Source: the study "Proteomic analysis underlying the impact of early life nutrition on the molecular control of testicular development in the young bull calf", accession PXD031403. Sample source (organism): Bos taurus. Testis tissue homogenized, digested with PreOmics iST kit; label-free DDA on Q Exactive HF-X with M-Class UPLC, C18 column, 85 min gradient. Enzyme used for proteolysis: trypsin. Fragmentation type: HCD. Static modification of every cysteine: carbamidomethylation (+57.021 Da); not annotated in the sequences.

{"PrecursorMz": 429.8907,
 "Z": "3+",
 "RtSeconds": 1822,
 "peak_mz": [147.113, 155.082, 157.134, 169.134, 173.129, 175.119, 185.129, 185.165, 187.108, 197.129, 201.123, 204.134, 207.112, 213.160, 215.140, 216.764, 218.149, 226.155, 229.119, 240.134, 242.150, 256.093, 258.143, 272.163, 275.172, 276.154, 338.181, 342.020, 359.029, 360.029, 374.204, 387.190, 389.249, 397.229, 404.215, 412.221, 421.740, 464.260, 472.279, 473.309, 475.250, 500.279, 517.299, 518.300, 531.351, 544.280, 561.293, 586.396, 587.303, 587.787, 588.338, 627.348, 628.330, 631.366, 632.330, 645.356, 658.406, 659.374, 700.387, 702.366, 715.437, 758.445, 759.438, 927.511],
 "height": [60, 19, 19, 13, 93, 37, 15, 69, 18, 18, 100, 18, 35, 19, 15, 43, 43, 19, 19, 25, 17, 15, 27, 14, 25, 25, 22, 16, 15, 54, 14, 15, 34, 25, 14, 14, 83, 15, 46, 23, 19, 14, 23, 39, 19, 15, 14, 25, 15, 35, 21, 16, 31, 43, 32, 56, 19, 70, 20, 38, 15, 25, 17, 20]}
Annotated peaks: {"y_1+": 147.113, "a_2+": 173.129, "b_2+": 201.123, "y_2-H2O+": 258.143, "y_2+": 276.154, "y_8++": 464.260, "y_4-H2O+": 472.279, "y_9++": 544.280, "y_5-H2O+": 587.303, "y_10++": 587.787, "y_6+": 702.366, "y_8+": 927.511}
Candidates, best first:
#1 LSCPKPDITEK (99%)
Modified residues: only the fixed ones; Formula: C55H94N14O19S; Share of listed intensity explained: 26%; Bond coverage: 6 of 10; Residues the ladder does not order: P4-K5, P6-T9
Likely co-fragmented peptide: GSELVVAGK, 2+, precursor 430.25. Ions: y_2+ 204.134, y_3+ 275.172, b_4+ 387.190, y_5+ 473.309, y_7+ 715.437